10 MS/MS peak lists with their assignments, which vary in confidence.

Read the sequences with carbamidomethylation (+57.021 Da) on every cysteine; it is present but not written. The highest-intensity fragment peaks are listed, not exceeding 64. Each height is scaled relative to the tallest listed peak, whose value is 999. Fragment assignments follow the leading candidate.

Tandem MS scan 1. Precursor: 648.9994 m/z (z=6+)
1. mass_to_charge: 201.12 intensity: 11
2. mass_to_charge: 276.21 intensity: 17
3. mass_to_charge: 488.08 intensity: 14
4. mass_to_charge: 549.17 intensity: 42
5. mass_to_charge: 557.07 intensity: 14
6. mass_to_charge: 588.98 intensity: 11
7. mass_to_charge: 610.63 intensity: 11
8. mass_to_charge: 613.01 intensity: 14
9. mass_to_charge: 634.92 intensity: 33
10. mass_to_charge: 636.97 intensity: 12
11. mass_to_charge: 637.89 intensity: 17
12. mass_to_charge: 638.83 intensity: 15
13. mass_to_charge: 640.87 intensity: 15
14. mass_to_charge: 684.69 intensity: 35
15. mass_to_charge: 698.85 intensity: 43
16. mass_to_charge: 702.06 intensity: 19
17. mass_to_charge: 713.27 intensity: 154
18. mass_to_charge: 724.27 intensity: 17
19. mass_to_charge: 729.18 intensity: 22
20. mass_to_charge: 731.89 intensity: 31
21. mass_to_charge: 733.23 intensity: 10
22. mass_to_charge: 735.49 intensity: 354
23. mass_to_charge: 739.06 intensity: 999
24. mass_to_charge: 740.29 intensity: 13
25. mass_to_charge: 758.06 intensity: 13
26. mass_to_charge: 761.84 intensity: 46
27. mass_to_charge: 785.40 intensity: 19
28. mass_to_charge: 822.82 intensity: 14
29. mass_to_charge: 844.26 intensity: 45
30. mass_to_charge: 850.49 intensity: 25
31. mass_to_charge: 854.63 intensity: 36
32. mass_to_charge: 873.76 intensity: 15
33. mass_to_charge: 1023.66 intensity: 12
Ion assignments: -
Interpretation: unassigned

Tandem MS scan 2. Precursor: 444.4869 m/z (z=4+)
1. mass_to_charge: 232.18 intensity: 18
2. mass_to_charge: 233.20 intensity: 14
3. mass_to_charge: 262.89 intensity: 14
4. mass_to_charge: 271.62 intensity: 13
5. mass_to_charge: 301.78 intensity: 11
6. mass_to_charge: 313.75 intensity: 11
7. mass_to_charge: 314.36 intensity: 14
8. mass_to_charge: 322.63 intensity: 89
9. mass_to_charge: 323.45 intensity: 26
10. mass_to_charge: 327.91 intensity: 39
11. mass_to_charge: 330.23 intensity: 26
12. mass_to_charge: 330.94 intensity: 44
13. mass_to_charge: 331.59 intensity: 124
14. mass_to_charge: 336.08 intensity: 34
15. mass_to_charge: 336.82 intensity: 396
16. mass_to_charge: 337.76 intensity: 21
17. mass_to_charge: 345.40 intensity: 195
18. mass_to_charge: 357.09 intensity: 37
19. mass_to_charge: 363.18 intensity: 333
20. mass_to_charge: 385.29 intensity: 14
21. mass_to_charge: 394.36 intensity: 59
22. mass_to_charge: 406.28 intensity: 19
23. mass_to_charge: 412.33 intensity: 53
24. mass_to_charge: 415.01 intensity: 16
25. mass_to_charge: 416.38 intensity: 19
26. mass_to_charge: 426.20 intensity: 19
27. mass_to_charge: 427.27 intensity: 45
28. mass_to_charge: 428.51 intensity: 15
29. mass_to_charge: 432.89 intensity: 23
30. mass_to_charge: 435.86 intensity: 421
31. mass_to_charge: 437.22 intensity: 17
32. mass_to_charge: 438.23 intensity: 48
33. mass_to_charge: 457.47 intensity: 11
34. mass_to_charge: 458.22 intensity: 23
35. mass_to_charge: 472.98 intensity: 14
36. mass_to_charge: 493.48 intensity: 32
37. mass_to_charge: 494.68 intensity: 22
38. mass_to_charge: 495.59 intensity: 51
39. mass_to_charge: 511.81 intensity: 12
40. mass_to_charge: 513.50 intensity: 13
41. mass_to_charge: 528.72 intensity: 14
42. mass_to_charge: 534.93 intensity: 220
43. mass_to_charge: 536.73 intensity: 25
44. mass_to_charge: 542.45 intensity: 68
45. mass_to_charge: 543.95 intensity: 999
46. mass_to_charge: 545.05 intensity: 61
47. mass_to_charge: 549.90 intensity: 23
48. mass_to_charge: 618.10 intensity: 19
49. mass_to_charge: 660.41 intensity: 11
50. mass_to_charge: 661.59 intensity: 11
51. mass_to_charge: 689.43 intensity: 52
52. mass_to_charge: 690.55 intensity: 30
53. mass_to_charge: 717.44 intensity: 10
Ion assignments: -
Interpretation: not identified

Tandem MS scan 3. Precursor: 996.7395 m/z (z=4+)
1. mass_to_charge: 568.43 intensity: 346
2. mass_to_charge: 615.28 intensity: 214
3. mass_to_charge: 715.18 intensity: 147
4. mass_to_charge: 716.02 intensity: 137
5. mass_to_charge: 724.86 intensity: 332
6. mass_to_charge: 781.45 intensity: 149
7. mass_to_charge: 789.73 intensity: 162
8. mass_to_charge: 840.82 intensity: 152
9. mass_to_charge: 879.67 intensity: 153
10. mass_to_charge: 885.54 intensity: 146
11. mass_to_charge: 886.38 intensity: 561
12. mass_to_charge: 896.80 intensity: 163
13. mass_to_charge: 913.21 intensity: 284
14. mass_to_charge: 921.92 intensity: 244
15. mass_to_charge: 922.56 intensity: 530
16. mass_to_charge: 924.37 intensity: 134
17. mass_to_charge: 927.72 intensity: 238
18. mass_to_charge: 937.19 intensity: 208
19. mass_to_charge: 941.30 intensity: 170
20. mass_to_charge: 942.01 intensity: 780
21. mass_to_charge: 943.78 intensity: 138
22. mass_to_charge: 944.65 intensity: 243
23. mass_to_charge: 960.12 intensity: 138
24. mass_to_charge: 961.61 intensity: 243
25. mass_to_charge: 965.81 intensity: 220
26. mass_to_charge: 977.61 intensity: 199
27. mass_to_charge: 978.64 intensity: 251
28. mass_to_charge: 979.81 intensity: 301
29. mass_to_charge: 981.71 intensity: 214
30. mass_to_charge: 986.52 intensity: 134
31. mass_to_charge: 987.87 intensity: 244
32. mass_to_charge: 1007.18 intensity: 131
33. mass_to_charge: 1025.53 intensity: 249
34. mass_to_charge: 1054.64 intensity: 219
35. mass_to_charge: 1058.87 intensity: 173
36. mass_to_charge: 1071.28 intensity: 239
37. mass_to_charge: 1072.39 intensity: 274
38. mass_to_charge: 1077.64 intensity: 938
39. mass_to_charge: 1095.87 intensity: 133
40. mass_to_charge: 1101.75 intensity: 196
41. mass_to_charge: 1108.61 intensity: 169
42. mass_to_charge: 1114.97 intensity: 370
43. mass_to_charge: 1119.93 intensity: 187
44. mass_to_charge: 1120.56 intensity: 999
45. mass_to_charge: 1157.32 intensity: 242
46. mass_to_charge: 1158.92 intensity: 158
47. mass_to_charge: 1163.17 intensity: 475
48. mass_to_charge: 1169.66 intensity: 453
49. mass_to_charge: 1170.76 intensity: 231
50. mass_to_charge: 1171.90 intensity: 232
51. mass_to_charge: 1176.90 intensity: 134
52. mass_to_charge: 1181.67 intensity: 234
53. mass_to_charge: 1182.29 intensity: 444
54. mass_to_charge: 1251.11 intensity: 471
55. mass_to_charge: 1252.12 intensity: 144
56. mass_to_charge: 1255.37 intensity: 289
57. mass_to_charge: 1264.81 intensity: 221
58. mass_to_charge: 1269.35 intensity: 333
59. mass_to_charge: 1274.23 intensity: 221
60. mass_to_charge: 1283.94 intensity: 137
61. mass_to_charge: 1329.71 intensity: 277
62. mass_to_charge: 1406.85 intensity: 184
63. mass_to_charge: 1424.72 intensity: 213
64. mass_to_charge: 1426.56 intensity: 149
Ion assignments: -
Interpretation: not identified

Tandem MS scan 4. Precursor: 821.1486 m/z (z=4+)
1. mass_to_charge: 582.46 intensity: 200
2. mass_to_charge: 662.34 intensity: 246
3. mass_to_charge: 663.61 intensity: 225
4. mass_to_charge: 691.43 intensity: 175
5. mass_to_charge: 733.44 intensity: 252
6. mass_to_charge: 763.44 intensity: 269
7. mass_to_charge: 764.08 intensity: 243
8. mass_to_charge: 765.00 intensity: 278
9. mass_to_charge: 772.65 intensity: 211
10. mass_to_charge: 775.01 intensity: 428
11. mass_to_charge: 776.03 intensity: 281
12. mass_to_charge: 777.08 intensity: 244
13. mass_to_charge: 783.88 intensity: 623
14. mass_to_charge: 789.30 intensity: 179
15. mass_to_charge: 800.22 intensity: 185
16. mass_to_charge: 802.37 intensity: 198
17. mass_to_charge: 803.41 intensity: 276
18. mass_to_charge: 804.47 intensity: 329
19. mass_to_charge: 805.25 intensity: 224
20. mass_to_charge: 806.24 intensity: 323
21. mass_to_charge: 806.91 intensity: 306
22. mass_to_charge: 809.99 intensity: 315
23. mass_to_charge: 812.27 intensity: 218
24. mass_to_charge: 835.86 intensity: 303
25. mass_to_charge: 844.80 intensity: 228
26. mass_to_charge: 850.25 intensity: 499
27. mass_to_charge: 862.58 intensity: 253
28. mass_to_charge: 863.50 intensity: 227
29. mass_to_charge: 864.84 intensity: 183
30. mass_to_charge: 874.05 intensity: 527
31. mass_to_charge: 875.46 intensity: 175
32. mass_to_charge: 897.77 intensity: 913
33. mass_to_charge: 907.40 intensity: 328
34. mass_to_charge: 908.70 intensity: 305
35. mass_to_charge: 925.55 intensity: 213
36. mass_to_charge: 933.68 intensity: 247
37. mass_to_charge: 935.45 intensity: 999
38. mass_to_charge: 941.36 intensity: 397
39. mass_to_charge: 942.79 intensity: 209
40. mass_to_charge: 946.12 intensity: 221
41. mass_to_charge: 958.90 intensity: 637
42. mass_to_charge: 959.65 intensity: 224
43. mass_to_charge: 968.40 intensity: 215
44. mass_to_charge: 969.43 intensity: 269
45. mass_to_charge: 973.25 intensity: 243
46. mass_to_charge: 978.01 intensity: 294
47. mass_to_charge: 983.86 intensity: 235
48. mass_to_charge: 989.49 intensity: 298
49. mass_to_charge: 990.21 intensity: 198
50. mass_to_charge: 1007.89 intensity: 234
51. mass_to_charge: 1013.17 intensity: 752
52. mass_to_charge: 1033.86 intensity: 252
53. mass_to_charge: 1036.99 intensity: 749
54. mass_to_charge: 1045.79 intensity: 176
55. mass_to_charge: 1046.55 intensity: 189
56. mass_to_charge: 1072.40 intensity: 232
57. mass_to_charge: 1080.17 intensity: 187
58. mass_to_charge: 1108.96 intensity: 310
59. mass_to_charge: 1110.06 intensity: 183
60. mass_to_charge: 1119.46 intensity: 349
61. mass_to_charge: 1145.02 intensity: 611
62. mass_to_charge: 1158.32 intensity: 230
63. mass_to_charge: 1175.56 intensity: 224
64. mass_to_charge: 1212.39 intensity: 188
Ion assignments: -
Interpretation: unassigned

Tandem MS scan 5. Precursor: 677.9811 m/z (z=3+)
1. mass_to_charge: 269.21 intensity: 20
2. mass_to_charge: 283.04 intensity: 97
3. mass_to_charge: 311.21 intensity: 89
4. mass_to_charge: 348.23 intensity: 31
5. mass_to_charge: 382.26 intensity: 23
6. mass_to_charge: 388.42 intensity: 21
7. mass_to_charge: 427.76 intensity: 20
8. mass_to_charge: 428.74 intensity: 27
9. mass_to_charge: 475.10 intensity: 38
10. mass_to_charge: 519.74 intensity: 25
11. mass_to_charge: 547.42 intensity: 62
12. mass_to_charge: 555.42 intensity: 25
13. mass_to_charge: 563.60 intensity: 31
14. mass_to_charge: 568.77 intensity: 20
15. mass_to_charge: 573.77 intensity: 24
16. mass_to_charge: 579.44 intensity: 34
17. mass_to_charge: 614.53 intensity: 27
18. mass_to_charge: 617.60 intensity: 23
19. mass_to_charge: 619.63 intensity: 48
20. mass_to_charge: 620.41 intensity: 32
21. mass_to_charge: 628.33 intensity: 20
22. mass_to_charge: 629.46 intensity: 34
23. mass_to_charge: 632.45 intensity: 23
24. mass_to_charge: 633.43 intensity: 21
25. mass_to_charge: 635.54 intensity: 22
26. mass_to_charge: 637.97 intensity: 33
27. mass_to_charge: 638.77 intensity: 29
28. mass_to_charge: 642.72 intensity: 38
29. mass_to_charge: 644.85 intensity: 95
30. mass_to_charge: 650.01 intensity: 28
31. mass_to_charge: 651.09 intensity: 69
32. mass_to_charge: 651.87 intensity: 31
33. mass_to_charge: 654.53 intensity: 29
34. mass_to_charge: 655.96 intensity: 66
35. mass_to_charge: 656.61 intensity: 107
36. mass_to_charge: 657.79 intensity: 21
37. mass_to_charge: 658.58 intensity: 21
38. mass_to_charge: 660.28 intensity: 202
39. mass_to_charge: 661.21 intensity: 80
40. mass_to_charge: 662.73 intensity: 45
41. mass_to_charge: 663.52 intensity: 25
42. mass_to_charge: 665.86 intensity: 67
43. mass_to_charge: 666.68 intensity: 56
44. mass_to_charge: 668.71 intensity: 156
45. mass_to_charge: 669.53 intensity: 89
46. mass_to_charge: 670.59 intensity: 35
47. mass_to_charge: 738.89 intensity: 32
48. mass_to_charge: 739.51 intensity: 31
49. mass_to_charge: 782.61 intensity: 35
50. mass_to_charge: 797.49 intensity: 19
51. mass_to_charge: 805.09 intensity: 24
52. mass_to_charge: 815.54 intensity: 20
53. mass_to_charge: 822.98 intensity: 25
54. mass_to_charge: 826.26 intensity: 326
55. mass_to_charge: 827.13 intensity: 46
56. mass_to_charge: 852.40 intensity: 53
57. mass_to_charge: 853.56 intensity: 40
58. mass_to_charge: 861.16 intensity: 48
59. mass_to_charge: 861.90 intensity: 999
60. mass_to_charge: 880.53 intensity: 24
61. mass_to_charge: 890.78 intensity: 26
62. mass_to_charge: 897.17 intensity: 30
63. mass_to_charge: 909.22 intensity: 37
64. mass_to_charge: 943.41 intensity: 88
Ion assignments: -
Interpretation: none found

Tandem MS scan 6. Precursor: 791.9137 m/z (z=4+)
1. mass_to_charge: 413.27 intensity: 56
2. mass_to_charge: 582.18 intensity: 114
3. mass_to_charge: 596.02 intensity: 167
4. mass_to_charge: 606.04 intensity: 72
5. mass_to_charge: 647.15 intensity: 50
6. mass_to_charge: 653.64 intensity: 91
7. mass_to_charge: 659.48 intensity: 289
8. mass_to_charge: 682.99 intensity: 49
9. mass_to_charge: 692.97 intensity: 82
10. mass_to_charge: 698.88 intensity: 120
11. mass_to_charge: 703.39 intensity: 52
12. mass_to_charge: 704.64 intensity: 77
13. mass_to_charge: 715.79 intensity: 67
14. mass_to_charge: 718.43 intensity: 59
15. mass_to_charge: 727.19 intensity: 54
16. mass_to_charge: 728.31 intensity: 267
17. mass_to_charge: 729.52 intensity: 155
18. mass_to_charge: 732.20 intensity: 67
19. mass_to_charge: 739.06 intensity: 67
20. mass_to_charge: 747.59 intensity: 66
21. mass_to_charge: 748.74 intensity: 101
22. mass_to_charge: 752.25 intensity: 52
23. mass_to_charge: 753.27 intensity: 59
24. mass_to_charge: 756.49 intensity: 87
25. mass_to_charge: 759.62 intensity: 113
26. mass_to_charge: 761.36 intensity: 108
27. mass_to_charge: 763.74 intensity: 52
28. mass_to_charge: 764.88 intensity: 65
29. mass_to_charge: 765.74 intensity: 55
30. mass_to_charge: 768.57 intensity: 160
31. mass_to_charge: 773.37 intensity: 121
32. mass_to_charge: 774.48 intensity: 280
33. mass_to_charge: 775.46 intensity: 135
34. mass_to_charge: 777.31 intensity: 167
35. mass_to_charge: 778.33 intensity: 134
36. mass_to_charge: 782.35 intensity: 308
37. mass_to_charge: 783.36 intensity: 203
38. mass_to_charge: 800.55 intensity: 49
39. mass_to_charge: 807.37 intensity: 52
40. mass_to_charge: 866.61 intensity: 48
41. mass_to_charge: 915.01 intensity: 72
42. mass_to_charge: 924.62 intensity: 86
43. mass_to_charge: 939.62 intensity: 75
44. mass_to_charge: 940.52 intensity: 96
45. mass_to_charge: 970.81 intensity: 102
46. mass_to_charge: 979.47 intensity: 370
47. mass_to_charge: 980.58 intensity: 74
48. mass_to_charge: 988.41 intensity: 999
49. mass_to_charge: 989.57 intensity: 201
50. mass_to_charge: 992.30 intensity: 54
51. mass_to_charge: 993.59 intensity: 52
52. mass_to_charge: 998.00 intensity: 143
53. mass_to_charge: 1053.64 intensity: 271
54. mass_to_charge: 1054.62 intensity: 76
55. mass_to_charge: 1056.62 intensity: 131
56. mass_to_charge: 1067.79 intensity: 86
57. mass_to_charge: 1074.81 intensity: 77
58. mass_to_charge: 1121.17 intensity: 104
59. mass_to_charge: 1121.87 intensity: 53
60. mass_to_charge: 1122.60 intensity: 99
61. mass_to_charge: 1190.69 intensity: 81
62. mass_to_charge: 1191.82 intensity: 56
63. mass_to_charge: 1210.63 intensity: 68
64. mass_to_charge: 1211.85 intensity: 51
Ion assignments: -
Interpretation: no confident match

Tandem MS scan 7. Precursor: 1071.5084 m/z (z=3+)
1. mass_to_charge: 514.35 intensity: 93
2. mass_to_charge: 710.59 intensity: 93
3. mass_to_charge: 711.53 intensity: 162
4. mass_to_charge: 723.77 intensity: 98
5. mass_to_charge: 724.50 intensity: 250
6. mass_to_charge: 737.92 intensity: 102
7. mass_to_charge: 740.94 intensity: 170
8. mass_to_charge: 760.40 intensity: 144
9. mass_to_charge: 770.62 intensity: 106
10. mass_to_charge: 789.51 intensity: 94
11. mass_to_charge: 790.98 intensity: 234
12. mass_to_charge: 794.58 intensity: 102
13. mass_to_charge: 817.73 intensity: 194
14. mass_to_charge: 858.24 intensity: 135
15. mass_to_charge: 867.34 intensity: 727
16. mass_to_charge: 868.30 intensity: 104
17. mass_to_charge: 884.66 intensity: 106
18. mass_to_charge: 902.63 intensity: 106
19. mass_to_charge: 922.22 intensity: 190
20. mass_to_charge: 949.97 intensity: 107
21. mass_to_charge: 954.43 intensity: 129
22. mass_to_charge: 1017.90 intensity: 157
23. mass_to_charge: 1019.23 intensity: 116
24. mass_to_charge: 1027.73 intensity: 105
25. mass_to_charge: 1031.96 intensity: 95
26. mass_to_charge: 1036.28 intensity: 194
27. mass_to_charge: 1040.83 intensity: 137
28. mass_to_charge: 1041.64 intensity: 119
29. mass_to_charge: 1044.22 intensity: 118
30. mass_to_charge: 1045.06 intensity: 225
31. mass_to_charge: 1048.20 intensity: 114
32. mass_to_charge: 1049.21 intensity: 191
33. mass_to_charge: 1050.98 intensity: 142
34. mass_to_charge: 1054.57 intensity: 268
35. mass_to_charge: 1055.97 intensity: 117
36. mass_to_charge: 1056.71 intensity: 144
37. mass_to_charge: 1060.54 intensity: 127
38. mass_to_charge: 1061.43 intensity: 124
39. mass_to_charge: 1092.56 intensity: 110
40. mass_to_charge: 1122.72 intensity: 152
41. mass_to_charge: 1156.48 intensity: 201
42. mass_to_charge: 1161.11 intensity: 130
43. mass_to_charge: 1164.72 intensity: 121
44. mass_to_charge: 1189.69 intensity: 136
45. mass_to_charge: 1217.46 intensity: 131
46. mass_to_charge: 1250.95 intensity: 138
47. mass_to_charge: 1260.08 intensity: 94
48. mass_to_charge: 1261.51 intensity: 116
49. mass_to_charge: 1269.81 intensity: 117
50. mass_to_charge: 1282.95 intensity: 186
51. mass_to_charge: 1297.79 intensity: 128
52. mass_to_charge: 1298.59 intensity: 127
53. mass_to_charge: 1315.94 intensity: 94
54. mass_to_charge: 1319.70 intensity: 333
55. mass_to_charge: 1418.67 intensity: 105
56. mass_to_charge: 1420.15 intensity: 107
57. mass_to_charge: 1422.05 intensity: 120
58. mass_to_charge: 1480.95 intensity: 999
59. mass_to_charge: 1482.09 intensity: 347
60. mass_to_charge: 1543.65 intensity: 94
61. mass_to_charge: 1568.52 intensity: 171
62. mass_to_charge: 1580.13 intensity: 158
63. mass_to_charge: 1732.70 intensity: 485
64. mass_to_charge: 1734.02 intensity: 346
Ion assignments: -
Interpretation: no confident match

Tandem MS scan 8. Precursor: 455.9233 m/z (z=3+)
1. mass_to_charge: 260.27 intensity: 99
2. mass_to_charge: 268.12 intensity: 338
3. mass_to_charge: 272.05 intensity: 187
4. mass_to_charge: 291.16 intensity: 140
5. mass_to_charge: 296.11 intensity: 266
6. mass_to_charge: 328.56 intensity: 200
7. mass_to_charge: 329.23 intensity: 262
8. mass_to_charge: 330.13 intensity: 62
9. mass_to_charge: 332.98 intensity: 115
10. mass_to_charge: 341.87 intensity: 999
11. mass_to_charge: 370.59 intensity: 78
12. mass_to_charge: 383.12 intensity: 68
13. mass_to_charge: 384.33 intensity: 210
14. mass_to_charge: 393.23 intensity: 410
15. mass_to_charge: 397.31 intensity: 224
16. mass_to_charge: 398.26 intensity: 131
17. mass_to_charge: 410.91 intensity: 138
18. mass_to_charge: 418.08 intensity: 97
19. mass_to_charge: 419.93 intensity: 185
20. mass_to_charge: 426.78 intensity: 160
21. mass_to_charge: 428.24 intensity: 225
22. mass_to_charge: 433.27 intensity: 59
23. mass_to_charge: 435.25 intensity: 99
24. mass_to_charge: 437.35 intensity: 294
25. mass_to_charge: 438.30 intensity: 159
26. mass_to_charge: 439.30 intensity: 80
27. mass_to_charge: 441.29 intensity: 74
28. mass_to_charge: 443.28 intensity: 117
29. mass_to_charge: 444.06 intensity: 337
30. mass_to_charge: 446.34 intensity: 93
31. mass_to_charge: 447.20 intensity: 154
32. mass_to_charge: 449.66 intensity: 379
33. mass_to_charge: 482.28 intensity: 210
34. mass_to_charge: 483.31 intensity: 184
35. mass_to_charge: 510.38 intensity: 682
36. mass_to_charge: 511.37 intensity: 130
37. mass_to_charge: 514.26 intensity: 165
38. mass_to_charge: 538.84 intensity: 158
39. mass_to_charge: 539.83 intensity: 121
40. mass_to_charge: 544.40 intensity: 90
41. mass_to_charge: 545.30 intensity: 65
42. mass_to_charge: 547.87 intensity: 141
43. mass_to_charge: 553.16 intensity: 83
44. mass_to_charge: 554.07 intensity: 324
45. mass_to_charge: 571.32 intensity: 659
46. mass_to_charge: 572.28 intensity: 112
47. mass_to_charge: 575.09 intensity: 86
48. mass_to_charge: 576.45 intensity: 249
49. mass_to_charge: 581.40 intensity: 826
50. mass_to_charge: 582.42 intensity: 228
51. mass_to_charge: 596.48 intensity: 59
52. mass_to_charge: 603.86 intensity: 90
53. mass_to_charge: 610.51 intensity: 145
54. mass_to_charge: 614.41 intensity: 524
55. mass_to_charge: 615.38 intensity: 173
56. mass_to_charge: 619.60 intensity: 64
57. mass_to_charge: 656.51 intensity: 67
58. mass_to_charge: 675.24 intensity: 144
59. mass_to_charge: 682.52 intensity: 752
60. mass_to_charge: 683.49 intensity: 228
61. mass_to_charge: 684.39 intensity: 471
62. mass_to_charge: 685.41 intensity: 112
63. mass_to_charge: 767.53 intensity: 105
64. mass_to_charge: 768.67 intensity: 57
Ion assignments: -
Interpretation: no reliable match

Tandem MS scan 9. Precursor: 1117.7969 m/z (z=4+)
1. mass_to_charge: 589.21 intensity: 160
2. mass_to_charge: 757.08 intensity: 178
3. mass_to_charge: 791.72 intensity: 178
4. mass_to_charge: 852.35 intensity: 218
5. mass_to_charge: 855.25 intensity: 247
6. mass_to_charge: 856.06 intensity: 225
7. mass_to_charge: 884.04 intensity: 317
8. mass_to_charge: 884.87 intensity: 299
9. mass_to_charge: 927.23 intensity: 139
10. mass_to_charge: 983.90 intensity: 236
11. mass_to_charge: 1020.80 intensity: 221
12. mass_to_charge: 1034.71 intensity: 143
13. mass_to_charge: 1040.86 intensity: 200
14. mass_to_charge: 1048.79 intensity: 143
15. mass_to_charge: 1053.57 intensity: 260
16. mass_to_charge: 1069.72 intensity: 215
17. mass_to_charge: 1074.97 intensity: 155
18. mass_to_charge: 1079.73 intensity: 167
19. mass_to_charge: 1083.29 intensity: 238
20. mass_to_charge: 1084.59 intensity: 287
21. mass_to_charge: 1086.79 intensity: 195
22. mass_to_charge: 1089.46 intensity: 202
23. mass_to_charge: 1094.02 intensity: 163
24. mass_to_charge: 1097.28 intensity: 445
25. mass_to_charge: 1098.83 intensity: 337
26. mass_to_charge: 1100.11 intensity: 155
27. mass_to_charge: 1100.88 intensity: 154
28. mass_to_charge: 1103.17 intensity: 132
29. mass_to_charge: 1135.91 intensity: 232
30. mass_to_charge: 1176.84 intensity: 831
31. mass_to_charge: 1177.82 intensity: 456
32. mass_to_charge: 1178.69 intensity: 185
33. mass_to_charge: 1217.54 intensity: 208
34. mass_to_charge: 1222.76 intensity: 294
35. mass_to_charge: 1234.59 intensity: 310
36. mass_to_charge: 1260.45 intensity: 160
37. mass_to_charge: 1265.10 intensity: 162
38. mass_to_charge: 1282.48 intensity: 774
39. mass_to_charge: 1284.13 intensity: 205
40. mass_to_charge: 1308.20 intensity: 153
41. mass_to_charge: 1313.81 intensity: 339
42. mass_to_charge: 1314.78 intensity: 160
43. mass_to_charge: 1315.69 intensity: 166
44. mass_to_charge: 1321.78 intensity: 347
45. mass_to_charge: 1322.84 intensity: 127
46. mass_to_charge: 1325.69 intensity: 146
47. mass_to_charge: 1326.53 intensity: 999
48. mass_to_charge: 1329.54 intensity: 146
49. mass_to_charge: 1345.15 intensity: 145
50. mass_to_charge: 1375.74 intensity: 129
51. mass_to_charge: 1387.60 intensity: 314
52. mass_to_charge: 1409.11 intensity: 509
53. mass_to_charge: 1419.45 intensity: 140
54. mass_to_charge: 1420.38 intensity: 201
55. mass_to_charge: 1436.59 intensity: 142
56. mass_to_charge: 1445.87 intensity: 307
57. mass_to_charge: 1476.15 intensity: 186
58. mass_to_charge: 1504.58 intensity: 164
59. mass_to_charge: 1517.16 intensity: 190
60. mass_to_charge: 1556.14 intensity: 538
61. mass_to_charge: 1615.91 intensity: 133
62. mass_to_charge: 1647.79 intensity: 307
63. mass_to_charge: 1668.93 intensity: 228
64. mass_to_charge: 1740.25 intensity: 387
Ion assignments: -
Interpretation: unassigned

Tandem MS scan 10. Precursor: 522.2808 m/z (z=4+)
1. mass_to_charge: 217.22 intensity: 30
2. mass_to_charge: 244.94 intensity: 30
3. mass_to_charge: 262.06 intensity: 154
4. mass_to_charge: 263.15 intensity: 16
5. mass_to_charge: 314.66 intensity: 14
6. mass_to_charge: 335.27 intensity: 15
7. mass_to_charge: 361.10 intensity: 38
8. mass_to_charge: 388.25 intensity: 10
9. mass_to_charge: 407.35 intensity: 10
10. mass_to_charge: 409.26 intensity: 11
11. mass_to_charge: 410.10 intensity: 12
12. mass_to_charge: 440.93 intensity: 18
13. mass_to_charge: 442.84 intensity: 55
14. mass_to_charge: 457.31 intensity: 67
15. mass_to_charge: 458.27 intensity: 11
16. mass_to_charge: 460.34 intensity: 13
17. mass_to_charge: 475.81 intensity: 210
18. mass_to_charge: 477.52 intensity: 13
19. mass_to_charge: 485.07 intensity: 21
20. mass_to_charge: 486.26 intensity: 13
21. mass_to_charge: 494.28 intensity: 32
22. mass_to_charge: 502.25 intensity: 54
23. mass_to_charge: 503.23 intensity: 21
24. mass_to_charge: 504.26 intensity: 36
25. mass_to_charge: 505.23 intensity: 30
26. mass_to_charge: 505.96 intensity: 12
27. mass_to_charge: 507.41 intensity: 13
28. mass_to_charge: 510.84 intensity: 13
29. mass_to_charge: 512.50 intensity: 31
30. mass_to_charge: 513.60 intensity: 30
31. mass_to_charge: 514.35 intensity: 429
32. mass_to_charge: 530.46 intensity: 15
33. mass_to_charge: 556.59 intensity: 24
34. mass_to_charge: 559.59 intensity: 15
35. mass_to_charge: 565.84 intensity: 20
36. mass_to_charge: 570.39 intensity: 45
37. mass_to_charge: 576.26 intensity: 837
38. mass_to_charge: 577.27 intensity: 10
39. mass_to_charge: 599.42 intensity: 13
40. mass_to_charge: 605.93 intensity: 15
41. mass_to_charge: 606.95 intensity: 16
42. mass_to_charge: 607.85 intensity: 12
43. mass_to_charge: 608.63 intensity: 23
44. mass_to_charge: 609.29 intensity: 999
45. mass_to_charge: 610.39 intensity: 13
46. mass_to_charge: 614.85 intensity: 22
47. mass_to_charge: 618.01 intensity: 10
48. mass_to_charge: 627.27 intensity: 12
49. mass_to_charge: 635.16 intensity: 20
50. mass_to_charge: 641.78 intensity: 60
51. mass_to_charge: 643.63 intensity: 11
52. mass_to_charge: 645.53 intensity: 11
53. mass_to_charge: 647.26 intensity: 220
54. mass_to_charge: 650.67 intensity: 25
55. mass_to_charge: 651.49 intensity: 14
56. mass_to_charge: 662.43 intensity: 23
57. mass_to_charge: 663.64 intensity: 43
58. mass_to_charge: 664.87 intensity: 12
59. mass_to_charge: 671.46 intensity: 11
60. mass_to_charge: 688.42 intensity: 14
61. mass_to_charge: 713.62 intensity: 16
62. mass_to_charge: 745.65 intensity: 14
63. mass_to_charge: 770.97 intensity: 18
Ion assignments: y4 = 576.26, y4 isotope = 577.27
Interpretation: (ac)-LQTTLRVKGFNPIPHS(ph)R
Confidence in the match: tentative

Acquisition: Organism of origin: Mus musculus. Tandem mass spectra were obtained on LTQ Orbitrap Elite. The fragment scans are low resolution (about ±0.5 m/z).